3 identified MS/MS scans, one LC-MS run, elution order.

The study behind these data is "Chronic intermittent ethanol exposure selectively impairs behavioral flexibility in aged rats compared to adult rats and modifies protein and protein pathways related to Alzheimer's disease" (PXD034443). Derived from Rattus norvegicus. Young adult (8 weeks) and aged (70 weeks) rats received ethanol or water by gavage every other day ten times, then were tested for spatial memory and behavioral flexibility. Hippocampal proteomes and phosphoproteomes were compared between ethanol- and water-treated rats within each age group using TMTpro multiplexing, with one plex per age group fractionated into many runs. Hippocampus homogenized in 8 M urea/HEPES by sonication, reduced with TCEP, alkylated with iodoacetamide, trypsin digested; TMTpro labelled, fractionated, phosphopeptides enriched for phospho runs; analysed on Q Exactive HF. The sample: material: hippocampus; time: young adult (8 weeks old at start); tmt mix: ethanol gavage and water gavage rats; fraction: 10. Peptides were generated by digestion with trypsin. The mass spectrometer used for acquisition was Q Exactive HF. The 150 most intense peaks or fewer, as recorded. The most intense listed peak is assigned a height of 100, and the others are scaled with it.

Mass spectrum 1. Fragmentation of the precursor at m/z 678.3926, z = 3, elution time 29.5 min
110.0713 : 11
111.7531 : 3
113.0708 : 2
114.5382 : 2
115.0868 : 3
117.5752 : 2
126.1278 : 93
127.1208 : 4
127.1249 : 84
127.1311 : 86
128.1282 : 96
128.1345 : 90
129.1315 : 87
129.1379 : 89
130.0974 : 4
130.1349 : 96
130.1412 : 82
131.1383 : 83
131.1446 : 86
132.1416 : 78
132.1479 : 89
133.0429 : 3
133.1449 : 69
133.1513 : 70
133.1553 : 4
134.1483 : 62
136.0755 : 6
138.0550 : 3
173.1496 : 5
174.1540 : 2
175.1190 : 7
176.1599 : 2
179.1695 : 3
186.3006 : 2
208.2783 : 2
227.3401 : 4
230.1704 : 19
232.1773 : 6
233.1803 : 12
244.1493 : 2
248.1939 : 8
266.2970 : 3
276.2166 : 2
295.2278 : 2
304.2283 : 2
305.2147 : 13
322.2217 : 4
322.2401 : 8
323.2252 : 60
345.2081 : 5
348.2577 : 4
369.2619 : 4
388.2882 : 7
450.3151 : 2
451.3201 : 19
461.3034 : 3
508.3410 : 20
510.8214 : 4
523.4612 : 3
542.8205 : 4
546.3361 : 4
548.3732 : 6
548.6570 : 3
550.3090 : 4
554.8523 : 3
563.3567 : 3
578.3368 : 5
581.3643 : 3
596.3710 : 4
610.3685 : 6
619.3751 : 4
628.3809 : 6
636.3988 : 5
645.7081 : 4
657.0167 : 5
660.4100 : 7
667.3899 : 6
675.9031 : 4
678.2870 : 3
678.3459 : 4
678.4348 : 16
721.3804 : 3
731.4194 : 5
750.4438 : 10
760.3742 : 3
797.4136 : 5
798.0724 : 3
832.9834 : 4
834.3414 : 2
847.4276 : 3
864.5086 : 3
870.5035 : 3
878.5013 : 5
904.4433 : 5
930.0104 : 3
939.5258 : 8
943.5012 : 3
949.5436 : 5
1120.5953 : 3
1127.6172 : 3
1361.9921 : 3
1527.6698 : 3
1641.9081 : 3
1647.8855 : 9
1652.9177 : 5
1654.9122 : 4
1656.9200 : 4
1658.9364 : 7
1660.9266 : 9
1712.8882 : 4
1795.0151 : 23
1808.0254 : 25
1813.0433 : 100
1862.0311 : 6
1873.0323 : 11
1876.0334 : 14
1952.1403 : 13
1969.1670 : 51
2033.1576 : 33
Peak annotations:
tag reporter: 126.1278
tag reporter: 127.1208
tag reporter: 127.1249
tag reporter: 127.1311
tag reporter: 128.1282
tag reporter: 128.1345
tag reporter: 129.1315
tag reporter: 129.1379
tag reporter: 130.1349
tag reporter: 130.1412
tag reporter: 131.1383
tag reporter: 131.1446
tag reporter: 132.1416
tag reporter: 132.1479
tag reporter: 133.1449
tag reporter: 133.1513
tag reporter: 133.1553
tag reporter: 134.1483
tag ion: 305.2147
b1^2: 369.2619
y1: 451.3201
y2: 508.3410
b4^2: 542.8205
b5^2: 578.3368
y3-NH3: 619.3751
y3: 636.3988
y4: 750.4438
y5: 878.5013
y6: 949.5436
precursor: 2033.1576
Call: (+304.21)-K(+304.21)M(+15.99)EAAQNQGK(+304.21) (confidence 90%)

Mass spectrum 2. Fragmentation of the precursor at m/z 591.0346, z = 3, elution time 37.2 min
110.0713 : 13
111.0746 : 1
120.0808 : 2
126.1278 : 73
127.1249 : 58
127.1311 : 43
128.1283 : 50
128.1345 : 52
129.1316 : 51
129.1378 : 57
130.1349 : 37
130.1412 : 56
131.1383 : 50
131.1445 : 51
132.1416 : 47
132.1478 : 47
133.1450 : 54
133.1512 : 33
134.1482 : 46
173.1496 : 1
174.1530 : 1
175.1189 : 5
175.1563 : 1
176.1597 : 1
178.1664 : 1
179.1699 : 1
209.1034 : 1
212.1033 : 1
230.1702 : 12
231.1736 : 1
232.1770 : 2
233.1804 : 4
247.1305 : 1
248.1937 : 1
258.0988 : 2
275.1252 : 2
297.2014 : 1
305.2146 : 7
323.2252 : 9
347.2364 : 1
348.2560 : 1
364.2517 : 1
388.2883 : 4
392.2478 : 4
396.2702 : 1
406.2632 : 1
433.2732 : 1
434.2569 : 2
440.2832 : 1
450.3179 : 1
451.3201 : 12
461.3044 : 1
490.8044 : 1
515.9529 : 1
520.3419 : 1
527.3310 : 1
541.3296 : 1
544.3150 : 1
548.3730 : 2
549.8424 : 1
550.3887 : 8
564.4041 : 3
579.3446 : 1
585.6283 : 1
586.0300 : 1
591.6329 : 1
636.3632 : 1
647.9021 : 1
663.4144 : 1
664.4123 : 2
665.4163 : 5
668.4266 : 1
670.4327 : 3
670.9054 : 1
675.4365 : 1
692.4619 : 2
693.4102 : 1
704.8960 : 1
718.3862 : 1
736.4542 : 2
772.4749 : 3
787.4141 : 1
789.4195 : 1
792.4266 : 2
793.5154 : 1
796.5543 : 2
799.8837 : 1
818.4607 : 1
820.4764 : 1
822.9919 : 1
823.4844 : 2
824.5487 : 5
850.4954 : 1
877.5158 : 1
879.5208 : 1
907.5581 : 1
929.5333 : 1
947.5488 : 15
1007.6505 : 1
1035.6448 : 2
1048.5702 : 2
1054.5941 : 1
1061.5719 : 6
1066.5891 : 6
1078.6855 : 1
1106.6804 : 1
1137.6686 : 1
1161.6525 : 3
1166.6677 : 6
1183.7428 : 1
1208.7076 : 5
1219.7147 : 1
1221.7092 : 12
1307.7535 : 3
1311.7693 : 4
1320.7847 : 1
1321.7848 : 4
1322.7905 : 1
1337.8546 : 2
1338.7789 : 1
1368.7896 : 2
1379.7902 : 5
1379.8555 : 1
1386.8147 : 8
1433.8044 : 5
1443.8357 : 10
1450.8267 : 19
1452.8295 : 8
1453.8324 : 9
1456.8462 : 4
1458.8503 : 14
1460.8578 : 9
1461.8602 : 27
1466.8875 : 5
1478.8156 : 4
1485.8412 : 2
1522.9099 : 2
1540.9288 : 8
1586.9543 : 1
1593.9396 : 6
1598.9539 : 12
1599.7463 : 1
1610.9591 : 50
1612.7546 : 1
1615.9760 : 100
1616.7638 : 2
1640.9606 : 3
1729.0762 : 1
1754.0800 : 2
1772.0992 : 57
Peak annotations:
tag reporter: 126.1278
tag reporter: 127.1249
tag reporter: 127.1311
tag reporter: 128.1283
tag reporter: 128.1345
tag reporter: 129.1316
tag reporter: 129.1378
tag reporter: 130.1349
tag reporter: 130.1412
tag reporter: 131.1383
tag reporter: 131.1445
tag reporter: 132.1416
tag reporter: 132.1478
tag reporter: 133.1450
tag reporter: 133.1512
tag reporter: 134.1482
tag ion: 305.2146
a1: 364.2517
b1: 392.2478
y1: 451.3201
b3^2: 461.3044
y2: 550.3887
y3: 665.4163
y4: 736.4542
a2: 796.5543
b2: 824.5487
y5: 850.4954
y6-H2O: 929.5333
y6: 947.5488
a4: 1007.6505
b4: 1035.6448
a5: 1078.6855
b5: 1106.6804
b6: 1221.7092
b7: 1320.7847
y7: 1379.8555
Call: (+304.21)-SK(+304.21)PNADVK(+304.21) (confidence 90%)

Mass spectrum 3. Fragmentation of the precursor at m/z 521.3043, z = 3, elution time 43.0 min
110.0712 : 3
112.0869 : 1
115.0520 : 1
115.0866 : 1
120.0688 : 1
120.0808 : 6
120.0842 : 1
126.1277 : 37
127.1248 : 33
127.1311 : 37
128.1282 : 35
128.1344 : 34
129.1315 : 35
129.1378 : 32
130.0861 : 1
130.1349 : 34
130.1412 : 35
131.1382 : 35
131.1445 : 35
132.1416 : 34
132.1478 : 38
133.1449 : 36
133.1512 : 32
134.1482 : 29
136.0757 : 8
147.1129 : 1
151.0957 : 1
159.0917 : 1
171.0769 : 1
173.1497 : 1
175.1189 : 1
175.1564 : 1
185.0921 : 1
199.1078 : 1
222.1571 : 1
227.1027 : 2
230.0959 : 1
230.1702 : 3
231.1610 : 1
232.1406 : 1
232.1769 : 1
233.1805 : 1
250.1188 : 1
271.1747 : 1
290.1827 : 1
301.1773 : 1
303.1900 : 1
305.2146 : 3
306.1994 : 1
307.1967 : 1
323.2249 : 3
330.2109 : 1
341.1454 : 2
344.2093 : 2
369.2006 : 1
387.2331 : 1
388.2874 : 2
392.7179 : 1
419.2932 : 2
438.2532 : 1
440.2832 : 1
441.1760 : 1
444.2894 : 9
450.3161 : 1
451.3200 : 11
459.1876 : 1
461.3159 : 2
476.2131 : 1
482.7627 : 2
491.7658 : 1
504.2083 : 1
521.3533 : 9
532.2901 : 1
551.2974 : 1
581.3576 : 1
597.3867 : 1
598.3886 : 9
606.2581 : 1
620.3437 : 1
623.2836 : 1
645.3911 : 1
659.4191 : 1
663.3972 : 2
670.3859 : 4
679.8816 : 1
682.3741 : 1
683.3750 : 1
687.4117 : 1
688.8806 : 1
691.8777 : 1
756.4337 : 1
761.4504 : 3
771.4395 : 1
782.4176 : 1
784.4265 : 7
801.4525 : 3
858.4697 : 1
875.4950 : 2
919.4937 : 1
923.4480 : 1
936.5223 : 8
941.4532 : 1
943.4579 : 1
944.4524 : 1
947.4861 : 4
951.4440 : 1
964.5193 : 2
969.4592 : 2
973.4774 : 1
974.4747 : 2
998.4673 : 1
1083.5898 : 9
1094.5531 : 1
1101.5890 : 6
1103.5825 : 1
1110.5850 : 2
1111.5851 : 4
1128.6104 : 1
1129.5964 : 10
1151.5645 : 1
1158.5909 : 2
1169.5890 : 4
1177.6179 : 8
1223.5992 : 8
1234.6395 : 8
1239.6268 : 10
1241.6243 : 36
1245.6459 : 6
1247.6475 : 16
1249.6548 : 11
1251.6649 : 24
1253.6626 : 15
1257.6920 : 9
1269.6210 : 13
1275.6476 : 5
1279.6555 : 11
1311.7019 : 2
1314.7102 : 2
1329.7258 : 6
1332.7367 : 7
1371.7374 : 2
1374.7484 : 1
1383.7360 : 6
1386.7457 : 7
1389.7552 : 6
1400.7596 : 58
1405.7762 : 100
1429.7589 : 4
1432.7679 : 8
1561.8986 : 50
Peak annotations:
immonium R-NH3: 112.0869
immonium F: 120.0808
tag reporter: 126.1277
tag reporter: 127.1248
tag reporter: 127.1311
tag reporter: 128.1282
tag reporter: 128.1344
tag reporter: 129.1315
tag reporter: 129.1378
tag reporter: 130.1349
tag reporter: 130.1412
tag reporter: 131.1382
tag reporter: 131.1445
tag reporter: 132.1416
tag reporter: 132.1478
tag reporter: 133.1449
tag reporter: 133.1512
tag reporter: 134.1482
immonium Y: 136.0757
b1^2: 231.1610
b2-NH3^2: 271.1747
tag ion: 305.2146
b3^2: 344.2093
b4-NH3^2: 392.7179
y4^2: 438.2532
y1: 451.3200
b1: 461.3159
b5^2: 482.7627
y6^2: 551.2974
y2-NH3: 581.3576
y2: 598.3886
a3: 659.4191
b3-NH3: 670.3859
b3: 687.4117
y3: 761.4504
b4-NH3: 784.4265
b4: 801.4525
y4-NH3: 858.4697
y4: 875.4950
a5: 936.5223
b5-NH3: 947.4861
b5: 964.5193
y6-H2O: 1083.5898
b6-NH3: 1094.5531
y6: 1101.5890
b6: 1111.5851
precursor: 1561.8986
Call: (+304.21)-RPENYFK(+304.21) (confidence 90%)